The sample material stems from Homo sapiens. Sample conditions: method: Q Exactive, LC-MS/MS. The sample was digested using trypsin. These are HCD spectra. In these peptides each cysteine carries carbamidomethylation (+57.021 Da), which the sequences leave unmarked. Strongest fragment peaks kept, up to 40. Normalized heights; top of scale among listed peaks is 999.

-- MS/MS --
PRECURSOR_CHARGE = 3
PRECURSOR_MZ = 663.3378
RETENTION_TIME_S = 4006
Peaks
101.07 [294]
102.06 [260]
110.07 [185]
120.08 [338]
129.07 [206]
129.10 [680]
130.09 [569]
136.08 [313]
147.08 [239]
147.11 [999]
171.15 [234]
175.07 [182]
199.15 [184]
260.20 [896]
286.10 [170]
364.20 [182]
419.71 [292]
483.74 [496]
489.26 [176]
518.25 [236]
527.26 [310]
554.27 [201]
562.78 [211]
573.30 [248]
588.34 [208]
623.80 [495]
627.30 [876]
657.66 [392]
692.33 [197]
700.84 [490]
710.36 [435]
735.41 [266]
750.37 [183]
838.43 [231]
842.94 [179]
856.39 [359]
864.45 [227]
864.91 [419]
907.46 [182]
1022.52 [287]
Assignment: SSEIRHQQSAEFVNDLK
Est. probability: 99%
Other possibilities: none found
Formula: C84H134N26O30; Precursor error: +7.9 ppm; Matched intensity: 87%; Protein: Colorectal mutant cancer protein (MCC, P23508); Residues: 750-766; Protein's organism: Homo sapiens; Neutral mass: 1986.992 Da; Residues the ladder does not order: I4-R5, N14-D15
Ion assignments:
  147.11 y1 +K
  260.20 y2 +L
  489.26 y4 +ND
  588.34 y5 +V
  735.41 y6 +F
  864.45 y7 +E
  1022.52 y9 +SA
  842.94 y14 2+
  907.46 y15 2+ +E
  175.07 b2 +SS
  573.30 b5 +EIR
  710.36 b6 +H
  838.43 b7 +Q
  419.71 b7 2+
  483.74 b8 2+ +Q
  527.26 b9 2+ +S
  562.78 b10 2+ +A
  627.30 b11 2+ +E
  700.84 b12 2+ +F
  750.37 b13 2+ +V
  864.91 b15 2+ +ND
  129.10 y1-H2O
  130.09 y1-NH3
  286.10 b3-H2O
  518.25 b9-H2O 2+
  554.27 b10-NH3 2+
  856.39 b15-NH3 2+
  147.08 a2
  657.66 prec-NH3 3+
  101.07 Imm-Q
  102.06 Imm-E
  110.07 Imm-H
  120.08 Imm-F